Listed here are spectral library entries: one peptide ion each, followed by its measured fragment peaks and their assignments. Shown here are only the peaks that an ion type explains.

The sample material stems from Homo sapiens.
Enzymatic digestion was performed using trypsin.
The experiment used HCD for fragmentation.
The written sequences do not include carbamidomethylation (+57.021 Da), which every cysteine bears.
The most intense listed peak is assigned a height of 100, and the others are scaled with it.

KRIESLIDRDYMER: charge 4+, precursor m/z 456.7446
136.076	100	imm. Y
158.093	9	y1-NH3
175.120	64	y1
255.655	6	b4-NH3++
268.178	43	b2-NH3
287.134	7	y2-NH3
299.174	5	b5-NH3++
435.202	66	y3
492.715	43	y7++
500.247	6	internal IDRD
510.303	18	b4-NH3
527.334	7	b4
549.258	93	y8++
565.960	30	y13+++
597.342	28	b5-NH3
598.263	29	y4
605.800	26	y9++
649.316	24	y10++
713.299	17	y5
967.400	19	y7-NH3
Conf.: high